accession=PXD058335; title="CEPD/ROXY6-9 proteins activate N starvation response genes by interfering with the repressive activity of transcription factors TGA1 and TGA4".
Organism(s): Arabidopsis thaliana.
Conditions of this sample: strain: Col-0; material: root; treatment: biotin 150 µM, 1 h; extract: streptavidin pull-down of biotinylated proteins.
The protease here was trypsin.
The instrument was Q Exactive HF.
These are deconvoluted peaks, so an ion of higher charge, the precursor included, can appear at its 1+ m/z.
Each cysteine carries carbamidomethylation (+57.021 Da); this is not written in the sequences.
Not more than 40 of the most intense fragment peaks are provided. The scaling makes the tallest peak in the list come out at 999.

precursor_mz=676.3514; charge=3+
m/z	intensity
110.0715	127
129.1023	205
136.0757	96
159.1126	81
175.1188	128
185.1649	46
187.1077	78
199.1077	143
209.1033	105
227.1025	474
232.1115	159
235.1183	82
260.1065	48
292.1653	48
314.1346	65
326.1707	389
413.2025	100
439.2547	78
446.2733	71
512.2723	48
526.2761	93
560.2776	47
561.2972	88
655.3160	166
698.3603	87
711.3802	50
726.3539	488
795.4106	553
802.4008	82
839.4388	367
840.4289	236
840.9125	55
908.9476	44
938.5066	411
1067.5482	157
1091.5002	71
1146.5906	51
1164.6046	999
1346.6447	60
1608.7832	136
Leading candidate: LPHAYVMEYKPHDASLR
Probability correct: 90%
Precursor mass error: +11.3 ppm; Cleavages seen: 9 of 16; Neutral mass: 2026.032 Da; Order not shown by the fragments: L1-P2, Y5-V6, M7-K10, A14-L16
Ions assigned:
110.0715	127	imm(H)
129.1023	205	none
136.0757	96	imm(Y)
159.1126	81	none
175.1188	128	y1
185.1649	46	none
187.1077	78	none
199.1077	143	none
209.1033	105	none
227.1025	474	none
232.1115	159	none
235.1183	82	none
260.1065	48	none
292.1653	48	none
314.1346	65	none
326.1707	389	none
413.2025	100	none
439.2547	78	none
446.2733	71	y4
512.2723	48	none
526.2761	93	YKPH internal
560.2776	47	none
561.2972	88	y5
655.3160	166	none
698.3603	87	y6
711.3802	50	none
726.3539	488	none
795.4106	553	y7
802.4008	82	none
839.4388	367	none
840.4289	236	y14²⁺
840.9125	55	none
908.9476	44	y15²⁺
938.5066	411	none
1067.5482	157	none
1091.5002	71	none
1146.5906	51	none
1164.6046	999	none
1346.6447	60	y11
1608.7832	136	y13